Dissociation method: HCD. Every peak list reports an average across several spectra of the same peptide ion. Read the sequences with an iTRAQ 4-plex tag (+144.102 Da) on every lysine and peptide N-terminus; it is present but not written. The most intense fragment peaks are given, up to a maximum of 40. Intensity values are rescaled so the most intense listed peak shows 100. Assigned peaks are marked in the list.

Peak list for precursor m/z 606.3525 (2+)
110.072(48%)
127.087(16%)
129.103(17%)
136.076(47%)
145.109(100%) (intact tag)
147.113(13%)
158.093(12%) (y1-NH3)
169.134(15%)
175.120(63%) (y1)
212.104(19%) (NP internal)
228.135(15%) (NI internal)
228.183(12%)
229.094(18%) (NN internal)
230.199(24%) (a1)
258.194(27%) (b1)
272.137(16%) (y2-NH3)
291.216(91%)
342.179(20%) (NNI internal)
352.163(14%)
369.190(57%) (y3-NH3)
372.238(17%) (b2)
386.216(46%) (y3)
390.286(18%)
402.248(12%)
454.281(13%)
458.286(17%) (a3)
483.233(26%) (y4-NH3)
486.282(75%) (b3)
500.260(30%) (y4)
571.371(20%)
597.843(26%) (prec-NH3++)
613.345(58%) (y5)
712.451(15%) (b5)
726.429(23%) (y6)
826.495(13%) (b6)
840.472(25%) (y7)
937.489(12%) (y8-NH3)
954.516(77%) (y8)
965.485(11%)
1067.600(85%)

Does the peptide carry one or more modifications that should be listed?
None to report.

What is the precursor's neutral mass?
It comes to 1210.690 Da, via (m/z − 1.00728) × 2.

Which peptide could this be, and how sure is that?
LNNILNPNR [firm, 99%]

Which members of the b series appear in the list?
b1, b2, b3, b5 and b6.

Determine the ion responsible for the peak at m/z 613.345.
The m/z 613.345 peak is y5, meaning the last 5 residues (LNPNR), charge 1+.

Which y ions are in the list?
y1, y3, y4, y5, y6, y7 and y8.